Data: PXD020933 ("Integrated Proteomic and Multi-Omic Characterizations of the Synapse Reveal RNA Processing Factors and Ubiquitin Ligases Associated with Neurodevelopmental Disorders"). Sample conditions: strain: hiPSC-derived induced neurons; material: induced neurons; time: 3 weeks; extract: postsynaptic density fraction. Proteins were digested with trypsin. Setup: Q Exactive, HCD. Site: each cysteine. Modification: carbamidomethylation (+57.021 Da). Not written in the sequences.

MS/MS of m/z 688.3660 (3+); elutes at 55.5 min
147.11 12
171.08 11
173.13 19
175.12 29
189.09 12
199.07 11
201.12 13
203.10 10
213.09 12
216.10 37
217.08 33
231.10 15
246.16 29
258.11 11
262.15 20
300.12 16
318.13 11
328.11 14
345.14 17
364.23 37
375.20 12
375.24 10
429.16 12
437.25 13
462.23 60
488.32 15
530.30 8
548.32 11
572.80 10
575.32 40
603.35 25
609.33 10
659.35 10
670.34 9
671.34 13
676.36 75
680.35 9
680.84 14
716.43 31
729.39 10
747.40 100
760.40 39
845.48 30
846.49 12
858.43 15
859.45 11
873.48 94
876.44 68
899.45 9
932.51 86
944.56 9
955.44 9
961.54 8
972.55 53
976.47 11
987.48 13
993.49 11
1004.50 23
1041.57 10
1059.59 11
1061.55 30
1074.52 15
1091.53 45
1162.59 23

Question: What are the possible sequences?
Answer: LLHPSPDLVSQEATLSEAR
Confidence: confident, 99%

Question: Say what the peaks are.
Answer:
m/z 175.12: y1+
m/z 246.16: y2+
m/z 375.20: y3+
m/z 462.23: y4+
m/z 575.32: y5+
m/z 676.36: y6+
m/z 747.40: y7+
m/z 876.44: y8+
m/z 1004.50: y9+
m/z 1091.53: y10+
m/z 364.23: b3+
m/z 548.32: b5+
m/z 760.40: b7+
m/z 873.48: b8+
m/z 437.25: b8++
m/z 972.55: b9+
m/z 1059.59: b10+
m/z 530.30: b10++
m/z 729.39: y7-H2O+
m/z 858.43: y8-H2O+
m/z 987.48: y9-NH3+
m/z 1074.52: y10-NH3+
m/z 1041.57: b10-H2O+
m/z 944.56: a9+
m/z 173.13: int(LS-CO)
m/z 189.09: int(SE-CO)
m/z 199.07: int(SE-H2O)
m/z 201.12: int(LS)
m/z 213.09: int(PD)
m/z 216.10: int(SQ)
m/z 217.08: int(SE)
m/z 258.11: int(QE)
m/z 300.12: int(SPD)
m/z 345.14: int(SQE)

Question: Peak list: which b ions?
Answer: b3, b5, b7, b8, b9 and b10.

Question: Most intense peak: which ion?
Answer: m/z 747.40: y7+, the last 7 residues (ATLSEAR), charge 1+.

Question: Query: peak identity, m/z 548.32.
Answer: The peak at m/z 548.32 belongs to b5+, i.e. the first 5 residues (LLHPS), charge 1+.